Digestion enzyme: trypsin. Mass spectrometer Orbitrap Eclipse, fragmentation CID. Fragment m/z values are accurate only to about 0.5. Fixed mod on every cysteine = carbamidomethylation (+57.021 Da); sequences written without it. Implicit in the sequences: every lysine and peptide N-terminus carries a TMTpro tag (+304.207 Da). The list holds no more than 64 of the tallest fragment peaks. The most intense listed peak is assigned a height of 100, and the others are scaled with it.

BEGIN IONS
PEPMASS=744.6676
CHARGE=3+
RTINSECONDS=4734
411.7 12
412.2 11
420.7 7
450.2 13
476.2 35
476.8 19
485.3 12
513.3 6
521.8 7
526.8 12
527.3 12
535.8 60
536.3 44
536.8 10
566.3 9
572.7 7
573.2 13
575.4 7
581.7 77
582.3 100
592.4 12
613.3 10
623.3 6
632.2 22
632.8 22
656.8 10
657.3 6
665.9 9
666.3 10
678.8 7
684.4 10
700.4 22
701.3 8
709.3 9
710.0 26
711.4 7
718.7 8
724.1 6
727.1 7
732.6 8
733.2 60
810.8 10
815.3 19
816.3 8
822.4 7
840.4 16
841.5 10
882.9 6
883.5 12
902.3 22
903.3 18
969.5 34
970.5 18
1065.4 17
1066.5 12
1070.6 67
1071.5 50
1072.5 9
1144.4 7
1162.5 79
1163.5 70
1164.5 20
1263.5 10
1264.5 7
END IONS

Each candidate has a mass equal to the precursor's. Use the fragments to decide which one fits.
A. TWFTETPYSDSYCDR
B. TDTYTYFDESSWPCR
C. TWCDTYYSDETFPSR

A
Ion types: b and y; matched: 14 for A, 3 for B and 3 for C.

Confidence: 0.99
Explained peaks: y(3) = 450.2, y(4) = 613.3, y(5) = 700.4, y(6) = 815.3, y(7) = 902.3, y(8) = 1065.4, y(9) = 1162.5, y(9)++ = 581.7, y(10) = 1263.5, y(10)++ = 632.2, b(2) = 592.4, b(4) = 840.4, b(4)++ = 420.7, b(5) = 969.5, b(6) = 1070.6, b(6)++ = 535.8, b(8)++ = 666.3, b(9)++ = 709.3, y(9)-H2O = 1144.4, y(9)-H2O++ = 572.7, y(10)-H2O++ = 623.3, b(4)-H2O = 822.4, b(8)-H2O++ = 656.8, b(12)-H2O++ = 882.9, a(3) = 711.4, y(5) isotope = 701.3, y(6) isotope = 816.3, b(4) isotope = 841.5, b(5) isotope = 970.5, y(8) isotope = 1066.5, b(6) isotope = 1071.5, y(9) isotope = 1163.5, y(10) isotope = 1264.5